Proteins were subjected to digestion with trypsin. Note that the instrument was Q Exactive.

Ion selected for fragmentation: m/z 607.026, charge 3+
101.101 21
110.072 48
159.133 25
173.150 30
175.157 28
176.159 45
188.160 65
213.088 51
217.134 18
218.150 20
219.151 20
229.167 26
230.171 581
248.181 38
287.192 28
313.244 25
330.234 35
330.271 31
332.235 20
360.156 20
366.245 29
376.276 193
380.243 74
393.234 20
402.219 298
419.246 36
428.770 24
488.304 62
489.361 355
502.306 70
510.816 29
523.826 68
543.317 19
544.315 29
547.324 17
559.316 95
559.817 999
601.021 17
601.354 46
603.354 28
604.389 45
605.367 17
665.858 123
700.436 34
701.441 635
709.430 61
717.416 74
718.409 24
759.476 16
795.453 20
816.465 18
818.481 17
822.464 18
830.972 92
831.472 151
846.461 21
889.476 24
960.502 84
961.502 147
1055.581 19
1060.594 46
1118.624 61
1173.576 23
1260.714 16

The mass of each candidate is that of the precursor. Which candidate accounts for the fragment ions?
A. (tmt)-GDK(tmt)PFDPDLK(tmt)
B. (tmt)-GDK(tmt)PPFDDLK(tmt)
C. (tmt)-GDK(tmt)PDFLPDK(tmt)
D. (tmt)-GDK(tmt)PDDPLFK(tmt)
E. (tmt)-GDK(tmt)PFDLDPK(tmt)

A = (tmt)-GDK(tmt)PFDPDLK(tmt).

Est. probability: 0.99
Fragment matches: 213.09 [int. DP], 230.17 [whole tag], 287.19 [b1], 360.16 [int. PFD], 376.28 [y1], 380.24 [b3^2+], 402.22 [b2], 428.77 [b4^2+], 489.36 [y2], 502.31 [b5^2+], 559.82 [b6^2+], 601.02 [p-H2O^3+], 601.35 [p-NH3^3+], 604.39 [y3], 665.86 [b8^2+], 701.44 [y4], 709.43 [y8^2+], 717.42 [int. DK(tmt)PF], 759.48 [b3], 816.47 [y5], 1060.59 [y7], 1118.62 [b6]